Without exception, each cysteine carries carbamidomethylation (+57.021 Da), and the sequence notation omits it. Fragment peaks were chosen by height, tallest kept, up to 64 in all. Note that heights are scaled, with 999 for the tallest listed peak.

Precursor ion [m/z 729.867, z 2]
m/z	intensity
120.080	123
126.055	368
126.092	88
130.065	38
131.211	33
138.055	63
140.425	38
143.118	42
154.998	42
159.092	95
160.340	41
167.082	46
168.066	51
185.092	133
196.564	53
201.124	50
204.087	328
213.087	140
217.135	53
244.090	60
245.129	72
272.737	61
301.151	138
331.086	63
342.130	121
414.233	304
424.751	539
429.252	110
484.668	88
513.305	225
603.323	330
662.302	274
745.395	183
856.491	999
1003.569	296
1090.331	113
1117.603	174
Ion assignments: Imm-F = 120.08; a2 = 185.09; b2 = 213.09; internal FP-CO = 217.14; internal FP = 245.13; y3 = 301.15; b3 = 342.13; y4 = 414.23; y5 = 513.31; y8 = 856.49; y9 = 1003.57; y10 = 1117.60
ID: DPENFPFVVLGN(-17.03)K (confidence 0.75)
Neutral mass: 1457.719 Da

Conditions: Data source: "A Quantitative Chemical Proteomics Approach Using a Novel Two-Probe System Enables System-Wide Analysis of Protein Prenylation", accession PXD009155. The study covers Homo sapiens and Mus musculus. Digestion enzyme: trypsin. MS used: Q Exactive.